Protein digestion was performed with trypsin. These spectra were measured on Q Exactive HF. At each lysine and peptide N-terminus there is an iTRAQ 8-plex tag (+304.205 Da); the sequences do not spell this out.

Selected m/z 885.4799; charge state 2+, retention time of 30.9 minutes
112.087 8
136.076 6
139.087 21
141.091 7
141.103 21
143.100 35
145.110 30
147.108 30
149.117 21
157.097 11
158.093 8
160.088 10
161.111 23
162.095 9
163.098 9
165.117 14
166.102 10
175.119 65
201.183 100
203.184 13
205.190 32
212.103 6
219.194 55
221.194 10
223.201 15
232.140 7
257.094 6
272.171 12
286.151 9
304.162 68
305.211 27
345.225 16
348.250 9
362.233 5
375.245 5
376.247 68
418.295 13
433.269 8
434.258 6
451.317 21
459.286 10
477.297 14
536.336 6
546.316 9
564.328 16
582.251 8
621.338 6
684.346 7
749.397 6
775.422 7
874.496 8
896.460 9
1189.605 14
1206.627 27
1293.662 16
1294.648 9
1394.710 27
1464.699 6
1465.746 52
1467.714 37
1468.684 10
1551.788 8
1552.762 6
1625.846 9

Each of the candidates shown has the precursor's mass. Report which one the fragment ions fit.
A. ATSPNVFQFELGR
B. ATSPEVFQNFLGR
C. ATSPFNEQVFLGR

Best fit: A

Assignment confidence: very high
Ions assigned: 175.119 [y(1)]; 232.140 [y(2)]; 345.225 [y(3)]; 621.338 [y(5)]; 749.397 [y(6)]; 896.460 [y(7)]; 1206.627 [y(10)]; 1293.662 [y(11)]; 1394.710 [y(12)]; 376.247 [b(1)]; 477.297 [b(2)]; 564.328 [b(3)]; 775.422 [b(5)]; 874.496 [b(6)]; 158.093 [y(1)-NH3]; 1189.605 [y(10)-NH3]; 459.286 [b(2)-H2O]; 546.316 [b(3)-H2O]; 348.250 [a(1)]; 536.336 [a(3)]; 112.087 [immonium R-NH3]; 305.211 [intact tag]